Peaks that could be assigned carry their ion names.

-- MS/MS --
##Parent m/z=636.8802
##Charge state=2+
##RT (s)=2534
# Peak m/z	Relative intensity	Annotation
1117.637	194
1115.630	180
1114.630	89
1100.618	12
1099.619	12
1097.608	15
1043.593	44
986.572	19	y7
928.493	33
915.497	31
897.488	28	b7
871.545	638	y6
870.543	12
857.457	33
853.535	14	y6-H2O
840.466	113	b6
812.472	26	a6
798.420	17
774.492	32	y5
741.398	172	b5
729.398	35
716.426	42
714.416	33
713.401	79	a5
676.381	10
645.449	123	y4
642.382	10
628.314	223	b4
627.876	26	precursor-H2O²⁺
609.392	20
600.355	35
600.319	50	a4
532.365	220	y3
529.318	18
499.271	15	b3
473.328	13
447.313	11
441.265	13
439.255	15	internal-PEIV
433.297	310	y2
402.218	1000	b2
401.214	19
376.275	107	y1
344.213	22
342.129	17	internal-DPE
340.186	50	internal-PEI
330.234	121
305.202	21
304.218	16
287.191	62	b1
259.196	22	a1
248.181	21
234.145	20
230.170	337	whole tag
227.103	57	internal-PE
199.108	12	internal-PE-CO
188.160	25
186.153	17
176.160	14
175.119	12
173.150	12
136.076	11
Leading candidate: (tmt)-GDPEIVGK(tmt) (99%)
Mods: a TMT 6/10/11-plex tag on the N-terminus and a TMT 6/10/11-plex tag on K8
Monoisotopic mass: 1271.7491 Da
Matched intensity: 75%
Bond coverage: 7 of 7
Residues the ladder does not order: none

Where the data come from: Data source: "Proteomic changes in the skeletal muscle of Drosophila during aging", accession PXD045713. Species: Drosophila melanogaster. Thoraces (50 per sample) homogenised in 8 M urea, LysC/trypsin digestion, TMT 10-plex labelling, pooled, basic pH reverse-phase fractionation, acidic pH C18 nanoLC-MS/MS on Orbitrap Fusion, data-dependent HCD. The protein sample was treated with trypsin for digestion. The instrument was Orbitrap Fusion, and the fragmentation method was HCD.